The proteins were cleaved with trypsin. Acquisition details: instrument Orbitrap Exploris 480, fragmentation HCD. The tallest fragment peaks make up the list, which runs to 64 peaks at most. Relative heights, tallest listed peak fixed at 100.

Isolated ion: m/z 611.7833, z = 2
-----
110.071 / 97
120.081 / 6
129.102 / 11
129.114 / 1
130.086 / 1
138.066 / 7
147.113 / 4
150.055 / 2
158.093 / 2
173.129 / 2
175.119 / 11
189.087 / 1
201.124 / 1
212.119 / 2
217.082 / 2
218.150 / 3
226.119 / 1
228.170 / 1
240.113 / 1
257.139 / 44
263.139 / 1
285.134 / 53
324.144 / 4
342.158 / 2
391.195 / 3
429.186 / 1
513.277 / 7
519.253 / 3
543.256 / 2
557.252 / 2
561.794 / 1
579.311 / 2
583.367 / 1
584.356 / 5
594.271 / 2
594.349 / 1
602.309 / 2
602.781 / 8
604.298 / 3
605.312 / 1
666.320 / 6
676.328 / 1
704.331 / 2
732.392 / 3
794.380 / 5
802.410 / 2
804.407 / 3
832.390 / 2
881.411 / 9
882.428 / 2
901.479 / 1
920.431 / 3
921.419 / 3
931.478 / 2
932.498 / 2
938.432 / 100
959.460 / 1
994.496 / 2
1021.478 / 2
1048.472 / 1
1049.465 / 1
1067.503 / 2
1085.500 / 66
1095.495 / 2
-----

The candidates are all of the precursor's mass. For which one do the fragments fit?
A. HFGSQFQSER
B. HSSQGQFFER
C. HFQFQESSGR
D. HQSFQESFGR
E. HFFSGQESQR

A fits best. In terms of matched b and y ions, the counts are 13 for A, 3 for B, 5 for C, 3 for D and 7 for E.

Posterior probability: 0.99
Annotation: H immonium at 110.07, F immonium at 120.08, R immonium at 129.11, y1-NH3+ at 158.09, y1+ at 175.12, internal SE-CO at 189.09, internal SE at 217.08, a2+ at 257.14, b2+ at 285.13, b3-H2O+ at 324.14, b3+ at 342.16, y3+ at 391.20, b4+ at 429.19, y4+ at 519.25, y9++ at 543.26, b5+ at 557.25, p-H2O++ at 602.78, y5+ at 666.32, y6+ at 794.38, y7+ at 881.41, y8-H2O+ at 920.43, y8+ at 938.43, y9-H2O+ at 1067.50, y9+ at 1085.50